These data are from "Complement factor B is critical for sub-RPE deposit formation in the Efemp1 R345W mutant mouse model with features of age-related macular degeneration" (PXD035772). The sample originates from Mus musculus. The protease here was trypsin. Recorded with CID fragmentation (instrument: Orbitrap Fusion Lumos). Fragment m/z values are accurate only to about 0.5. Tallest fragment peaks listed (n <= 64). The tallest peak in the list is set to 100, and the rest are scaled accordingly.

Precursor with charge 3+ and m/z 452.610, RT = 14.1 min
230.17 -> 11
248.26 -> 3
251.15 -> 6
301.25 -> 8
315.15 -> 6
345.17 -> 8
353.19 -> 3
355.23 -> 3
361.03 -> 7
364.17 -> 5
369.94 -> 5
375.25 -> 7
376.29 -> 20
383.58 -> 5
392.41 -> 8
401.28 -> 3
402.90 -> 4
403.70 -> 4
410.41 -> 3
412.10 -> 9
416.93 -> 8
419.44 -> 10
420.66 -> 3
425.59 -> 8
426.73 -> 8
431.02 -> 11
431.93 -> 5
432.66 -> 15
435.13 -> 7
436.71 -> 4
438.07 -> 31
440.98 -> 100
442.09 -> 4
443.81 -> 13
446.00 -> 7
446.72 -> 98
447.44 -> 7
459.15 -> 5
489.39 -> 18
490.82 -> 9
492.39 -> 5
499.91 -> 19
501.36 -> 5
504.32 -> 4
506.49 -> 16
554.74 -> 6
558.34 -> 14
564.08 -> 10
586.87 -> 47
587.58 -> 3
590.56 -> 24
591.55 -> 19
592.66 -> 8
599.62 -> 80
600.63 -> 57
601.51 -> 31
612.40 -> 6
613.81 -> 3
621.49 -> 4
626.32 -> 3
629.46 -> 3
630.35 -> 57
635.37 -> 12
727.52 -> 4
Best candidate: [+229.1629]-DRQHTLK[+229.1629]
Match probability: 99%
Next best: none
Modified residues: a TMT 6/10/11-plex tag on the N-terminus and a TMT 6/10/11-plex tag on K7 | Elemental formula: C53[13C]8H104N16[15N]2O16 | Calculated mass: 1354.8087 Da | Backbone bonds with an ion: 6 of 6 | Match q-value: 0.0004 | Protein's organism: Mus musculus
Assigned peaks: [(376.29, "y1"), (489.39, "y2"), (590.56, "y3"), (727.52, "y4"), (506.49, "y6++"), (345.17, "b1"), (501.36, "b2"), (629.46, "b3"), (490.82, "b6++"), (419.44, "y5-H2O++"), (446.72, "precursor-H2O+++")]